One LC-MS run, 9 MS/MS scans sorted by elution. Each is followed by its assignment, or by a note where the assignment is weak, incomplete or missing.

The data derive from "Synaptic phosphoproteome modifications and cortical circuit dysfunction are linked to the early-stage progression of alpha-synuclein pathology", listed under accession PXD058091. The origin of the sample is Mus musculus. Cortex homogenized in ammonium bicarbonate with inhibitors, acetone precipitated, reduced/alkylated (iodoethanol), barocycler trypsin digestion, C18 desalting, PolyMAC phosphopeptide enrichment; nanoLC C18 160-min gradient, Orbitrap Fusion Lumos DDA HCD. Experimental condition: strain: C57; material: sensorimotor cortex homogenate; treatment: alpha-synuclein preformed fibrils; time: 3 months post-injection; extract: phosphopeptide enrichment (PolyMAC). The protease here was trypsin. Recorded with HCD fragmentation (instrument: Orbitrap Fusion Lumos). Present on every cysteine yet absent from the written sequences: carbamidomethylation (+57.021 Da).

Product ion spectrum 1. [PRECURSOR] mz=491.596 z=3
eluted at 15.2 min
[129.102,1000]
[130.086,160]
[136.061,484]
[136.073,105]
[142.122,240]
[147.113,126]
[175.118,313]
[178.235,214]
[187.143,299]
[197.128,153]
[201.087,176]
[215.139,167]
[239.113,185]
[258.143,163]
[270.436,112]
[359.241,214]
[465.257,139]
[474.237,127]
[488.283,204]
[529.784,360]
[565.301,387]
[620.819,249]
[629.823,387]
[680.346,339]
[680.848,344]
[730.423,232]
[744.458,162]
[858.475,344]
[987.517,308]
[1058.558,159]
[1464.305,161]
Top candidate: LTEAAEQNKEAIR, probability 0.99
Molecular formula: C61H105N19O23 | Precursor neutral mass: 1471.766 Da
Peak labels:
565.301,y10^2+
629.823,y11^2+
529.784,y9^2+
858.475,y7
680.848,y12^2+ M+1
680.346,y12^2+
175.118,y1
987.517,y8
187.143,a2
620.819,y11-H2O^2+
730.423,y6
359.241,y3
488.283,y4
201.087,internal EA
215.139,b2
258.143,internal KE
1058.558,y9
197.128,b2-H2O

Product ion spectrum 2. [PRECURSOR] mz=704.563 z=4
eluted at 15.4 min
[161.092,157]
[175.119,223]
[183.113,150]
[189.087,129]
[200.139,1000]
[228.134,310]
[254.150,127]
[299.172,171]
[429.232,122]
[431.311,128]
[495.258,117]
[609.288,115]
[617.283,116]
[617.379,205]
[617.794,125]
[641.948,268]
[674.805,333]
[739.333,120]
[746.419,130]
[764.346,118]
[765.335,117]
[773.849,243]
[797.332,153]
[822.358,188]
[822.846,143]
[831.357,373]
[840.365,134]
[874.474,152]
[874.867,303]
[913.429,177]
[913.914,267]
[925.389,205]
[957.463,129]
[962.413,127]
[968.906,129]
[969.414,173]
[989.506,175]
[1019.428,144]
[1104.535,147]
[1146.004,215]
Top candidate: NLAKPGVTSTSDS[Phospho]EDEDDQEGEKKR, probability 0.70; alternatively NLAKPGVTSTS[Phospho]DSEDEDDQEGEKKR, probability 0.30
The peaks do not settle the modification site.
Precursor neutral mass: 2814.223 Da
Peak labels, taking the likeliest candidate:
200.139,a2
831.357,y14-H3PO4^2+
674.805,y11^2+
228.134,b2
874.867,y15-H3PO4^2+
773.849,y13-H3PO4^2+
175.119,y1
1146.004,y21-H3PO4^2+
925.389,y16-H3PO4^2+
617.379,y5
989.506,y8
969.414,y17-H3PO4^2+ M+1
299.172,b3
161.092,internal TS-CO
874.474,y7
1104.535,y9
1019.428,y18-H3PO4^2+
746.419,y6
968.906,y17-H3PO4^2+
189.087,internal TS
431.311,y3
254.150,b5-NH3^2+
429.232,y7-NH3^2+
739.333,y12^2+
495.258,y8^2+
617.283,y10^2+

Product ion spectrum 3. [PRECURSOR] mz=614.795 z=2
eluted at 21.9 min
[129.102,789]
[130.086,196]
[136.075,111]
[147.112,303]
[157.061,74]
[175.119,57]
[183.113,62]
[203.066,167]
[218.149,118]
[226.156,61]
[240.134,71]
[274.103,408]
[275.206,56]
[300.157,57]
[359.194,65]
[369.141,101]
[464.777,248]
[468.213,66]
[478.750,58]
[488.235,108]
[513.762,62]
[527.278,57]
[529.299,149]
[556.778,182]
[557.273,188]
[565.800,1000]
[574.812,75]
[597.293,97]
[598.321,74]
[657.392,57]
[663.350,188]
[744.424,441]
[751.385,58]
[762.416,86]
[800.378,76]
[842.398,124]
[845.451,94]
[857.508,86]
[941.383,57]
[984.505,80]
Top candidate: SDAISKS[Phospho]ELAK, probability 0.98
Molecular formula: C48H86N13O22P | Precursor neutral mass: 1227.575 Da
Peak labels:
565.800,precursor-H3PO4^2+
129.102,y1-H2O
744.424,y7-H3PO4
274.103,b3
147.112,y1
464.777,y9-H3PO4^2+
130.086,y1-NH3
203.066,b2
529.299,y5-H3PO4
842.398,y7
218.149,y2
857.508,y8-H3PO4
984.505,b10-H3PO4
800.378,b8-H3PO4
513.762,y9^2+
657.392,y6-H3PO4

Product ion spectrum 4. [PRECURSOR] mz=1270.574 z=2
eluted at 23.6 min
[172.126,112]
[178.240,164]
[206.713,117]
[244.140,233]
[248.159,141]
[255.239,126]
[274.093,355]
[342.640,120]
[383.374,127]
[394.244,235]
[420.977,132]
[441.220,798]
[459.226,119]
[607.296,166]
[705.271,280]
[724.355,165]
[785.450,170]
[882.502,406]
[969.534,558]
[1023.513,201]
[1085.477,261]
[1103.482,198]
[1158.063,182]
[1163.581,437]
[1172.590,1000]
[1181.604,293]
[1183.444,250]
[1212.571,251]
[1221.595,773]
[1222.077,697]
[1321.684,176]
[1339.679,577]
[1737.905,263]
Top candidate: RSS[Phospho]QPS[Phospho]PTTVPASDSPPAKQDVK, probability 0.55; alternatively RS[Phospho]SQPS[Phospho]PTTVPASDSPPAKQDVK, probability 0.30
The peaks do not settle the modification site.
Precursor neutral mass: 2539.133 Da
Peak labels, taking the likeliest candidate:
441.220,b4-H3PO4
1221.595,precursor-H3PO4^2+
1339.679,y13
969.534,y9
882.502,y8
705.271,b6-H3PO4
1737.905,y17
1183.444,b10-H2O
394.244,internal PPAK
244.140,b2
1103.482,b10-H3PO4
1321.684,y13-H2O
785.450,y7

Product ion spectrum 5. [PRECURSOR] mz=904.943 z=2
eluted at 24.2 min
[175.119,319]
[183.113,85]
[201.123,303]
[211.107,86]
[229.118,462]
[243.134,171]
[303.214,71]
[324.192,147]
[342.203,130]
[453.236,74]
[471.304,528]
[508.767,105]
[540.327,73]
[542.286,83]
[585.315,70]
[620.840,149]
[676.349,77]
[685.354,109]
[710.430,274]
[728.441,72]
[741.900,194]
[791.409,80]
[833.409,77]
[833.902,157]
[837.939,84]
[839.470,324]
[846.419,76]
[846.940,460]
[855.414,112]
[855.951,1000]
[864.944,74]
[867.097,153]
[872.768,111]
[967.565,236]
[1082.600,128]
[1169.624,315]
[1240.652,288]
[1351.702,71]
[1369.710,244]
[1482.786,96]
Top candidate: EVIEASDKEGLS[Phospho]PAKR, probability 0.99
Molecular formula: C73H126N21O30P | Precursor neutral mass: 1807.871 Da
Peak labels:
855.951,precursor-H3PO4^2+
471.304,y4
229.118,b2
839.470,y8-H3PO4
175.119,y1
1169.624,y11-H3PO4
201.123,a2
710.430,y7-H3PO4
1369.710,y13-H3PO4
967.565,y9-H3PO4
741.900,y14-H3PO4^2+
243.134,internal IE
620.840,y12-H3PO4^2+
324.192,b3-H2O
342.203,b3
1082.600,y10-H3PO4
855.414,b8-NH3
685.354,y13-H3PO4^2+
1482.786,y14-H3PO4
211.107,b2-H2O
542.286,b5
453.236,b4-H2O
540.327,y5-H3PO4
303.214,y2
585.315,y11-H3PO4^2+

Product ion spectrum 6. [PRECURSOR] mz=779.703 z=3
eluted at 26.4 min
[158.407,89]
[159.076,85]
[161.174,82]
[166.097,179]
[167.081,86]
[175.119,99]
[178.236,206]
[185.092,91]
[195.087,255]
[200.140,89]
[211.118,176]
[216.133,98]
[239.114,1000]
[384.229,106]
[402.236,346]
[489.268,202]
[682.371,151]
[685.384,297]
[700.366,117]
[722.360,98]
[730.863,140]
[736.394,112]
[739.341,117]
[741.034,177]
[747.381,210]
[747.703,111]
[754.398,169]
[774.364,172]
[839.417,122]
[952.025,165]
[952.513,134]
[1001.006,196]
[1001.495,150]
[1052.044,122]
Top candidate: HTPVS[Phospho]PSSKNEKLS[Phospho]PVSPSAK, probability 0.55; alternatively HTPVSPSS[Phospho]KNEKLS[Phospho]PVSPSAK, probability 0.15; alternatively HTPVSPS[Phospho]SKNEKLS[Phospho]PVSPSAK, probability 0.15
The peaks do not settle the modification site.
Precursor neutral mass: 2336.087 Da
Peak labels, taking the likeliest candidate:
239.114,b2
402.236,y4
685.384,y7
489.268,y5
1001.006,y19-H3PO4^2+
211.118,a2
754.398,y8-H3PO4
384.229,y4-H2O
216.133,internal SK
185.092,internal PS
200.140,y2-H2O
167.081,internal PS-H2O
159.076,internal SA

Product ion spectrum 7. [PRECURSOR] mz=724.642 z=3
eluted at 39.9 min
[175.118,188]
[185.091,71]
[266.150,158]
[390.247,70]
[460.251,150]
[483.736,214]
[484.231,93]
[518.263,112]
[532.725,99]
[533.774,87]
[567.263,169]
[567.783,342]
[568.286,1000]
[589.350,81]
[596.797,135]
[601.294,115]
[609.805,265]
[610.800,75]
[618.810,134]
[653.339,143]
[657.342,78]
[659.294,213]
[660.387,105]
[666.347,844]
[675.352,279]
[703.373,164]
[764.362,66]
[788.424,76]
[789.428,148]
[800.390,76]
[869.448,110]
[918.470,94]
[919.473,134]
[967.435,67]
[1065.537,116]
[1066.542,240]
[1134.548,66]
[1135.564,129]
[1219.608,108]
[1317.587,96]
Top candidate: MGPSSSPIPSPS[Phospho]PS[Phospho]PTDSKR, probability 0.65; alternatively MGPSSSPIPS[Phospho]PSPS[Phospho]PTDSKR, probability 0.20
The peaks do not settle the modification site.
Precursor neutral mass: 2170.904 Da
Peak labels, taking the likeliest candidate:
659.294,y12-H3PO4^2+
175.118,y1
567.263,y10-H3PO4^2+
703.373,y6
869.448,y8-H3PO4
1317.587,y12-H3PO4
390.247,y3
967.435,y8
764.362,y14-H3PO4^2+

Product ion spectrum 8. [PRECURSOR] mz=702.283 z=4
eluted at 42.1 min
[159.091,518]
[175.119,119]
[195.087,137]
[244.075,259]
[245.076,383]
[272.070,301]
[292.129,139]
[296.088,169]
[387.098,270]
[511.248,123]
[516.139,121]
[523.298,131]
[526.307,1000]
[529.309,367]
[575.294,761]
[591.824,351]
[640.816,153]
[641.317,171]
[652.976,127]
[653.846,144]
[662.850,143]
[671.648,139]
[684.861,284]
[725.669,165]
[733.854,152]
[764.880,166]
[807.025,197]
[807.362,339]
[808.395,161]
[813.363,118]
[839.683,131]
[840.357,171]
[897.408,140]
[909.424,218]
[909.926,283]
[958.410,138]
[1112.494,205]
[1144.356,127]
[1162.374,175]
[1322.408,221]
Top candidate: ECDEYGHSDSCWMPVRTS[Phospho]PERK, probability 0.80; alternatively ECDEYGHSDSCWMPVRT[Phospho]SPERK, probability 0.05
The peaks do not settle the modification site.
Precursor neutral mass: 2805.103 Da
Peak labels, taking the likeliest candidate:
526.307,y9-H3PO4^2+
575.294,y9^2+
159.091,immonium W
245.076,internal DE
529.309,y4
591.824,y10-H3PO4^2+
272.070,b2-H2O
684.861,y11-H3PO4^2+
909.926,y15-H3PO4^2+ M+1
387.098,b3-H2O
1322.408,b11-H2O
909.424,y15-H3PO4^2+
1162.374,b10-H2O
641.317,y10^2+ M+1
764.880,y12-H3PO4^2+
808.395,y13-H3PO4^2+
640.816,y10^2+
733.854,y11^2+
958.410,y15^2+
195.087,internal GH
839.683,y20^3+
516.139,b4-H2O

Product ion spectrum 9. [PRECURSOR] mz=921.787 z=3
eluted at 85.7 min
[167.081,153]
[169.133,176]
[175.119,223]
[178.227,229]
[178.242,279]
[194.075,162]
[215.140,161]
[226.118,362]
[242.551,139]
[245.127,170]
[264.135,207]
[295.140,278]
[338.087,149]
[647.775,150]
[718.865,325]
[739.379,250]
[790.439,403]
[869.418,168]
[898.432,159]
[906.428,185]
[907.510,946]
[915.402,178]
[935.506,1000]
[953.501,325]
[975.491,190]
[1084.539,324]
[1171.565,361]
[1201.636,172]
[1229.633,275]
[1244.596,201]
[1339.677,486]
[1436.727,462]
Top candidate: RWLPEGPVPQS[Phospho]PPASMYGSTGSLIR, probability 0.90
Molecular formula: C120H188N33O38PS | Precursor neutral mass: 2762.339 Da
Peak labels:
935.506,b8
907.510,a8
1339.677,y13
1436.727,y14
790.439,y8
226.118,internal PQ
1171.565,y11
953.501,y9
718.865,y14^2+
1084.539,y10
1229.633,b11-H3PO4
739.379,b6
175.119,y1